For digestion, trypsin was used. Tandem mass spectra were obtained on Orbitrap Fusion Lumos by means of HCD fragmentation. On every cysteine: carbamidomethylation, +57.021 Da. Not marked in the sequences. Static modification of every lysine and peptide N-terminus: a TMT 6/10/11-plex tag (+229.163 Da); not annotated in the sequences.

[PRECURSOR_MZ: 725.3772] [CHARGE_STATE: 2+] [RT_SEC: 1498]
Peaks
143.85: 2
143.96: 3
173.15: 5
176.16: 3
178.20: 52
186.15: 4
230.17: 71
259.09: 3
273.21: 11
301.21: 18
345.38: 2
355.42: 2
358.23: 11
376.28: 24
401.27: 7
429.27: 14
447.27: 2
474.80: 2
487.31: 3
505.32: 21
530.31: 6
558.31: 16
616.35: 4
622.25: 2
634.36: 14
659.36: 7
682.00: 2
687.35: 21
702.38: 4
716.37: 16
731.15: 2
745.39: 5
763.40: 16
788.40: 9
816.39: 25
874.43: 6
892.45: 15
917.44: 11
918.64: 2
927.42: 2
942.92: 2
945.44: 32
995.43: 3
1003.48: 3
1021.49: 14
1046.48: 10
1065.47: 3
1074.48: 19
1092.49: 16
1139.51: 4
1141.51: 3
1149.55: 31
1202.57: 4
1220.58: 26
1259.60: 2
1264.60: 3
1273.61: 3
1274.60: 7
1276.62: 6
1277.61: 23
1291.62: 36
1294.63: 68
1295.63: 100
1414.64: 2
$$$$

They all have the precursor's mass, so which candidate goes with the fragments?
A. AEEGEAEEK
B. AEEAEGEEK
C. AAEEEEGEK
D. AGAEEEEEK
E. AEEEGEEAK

AGAEEEEEK, candidate D. Ion matches (b and y): 8 for A, 8 for B, 6 for C, 15 for D and 4 for E.

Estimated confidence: 99%
Peak labels: 376.28 y1, 505.32 y2, 634.36 y3, 763.40 y4, 892.45 y5, 1021.49 y6, 1149.55 y8, 301.21 b1, 358.23 b2, 429.27 b3, 558.31 b4, 687.35 b5, 816.39 b6, 945.44 b7, 1074.48 b8, 487.31 y2-H2O, 616.35 y3-H2O, 745.39 y4-H2O, 874.43 y5-H2O, 1003.48 y6-H2O, 927.42 b7-H2O, 273.21 a1, 401.27 a3, 530.31 a4, 659.36 a5, 788.40 a6, 917.44 a7, 1046.48 a8, 716.37 precursor-H2O 2+, 259.09 int(EE), 230.17 whole tag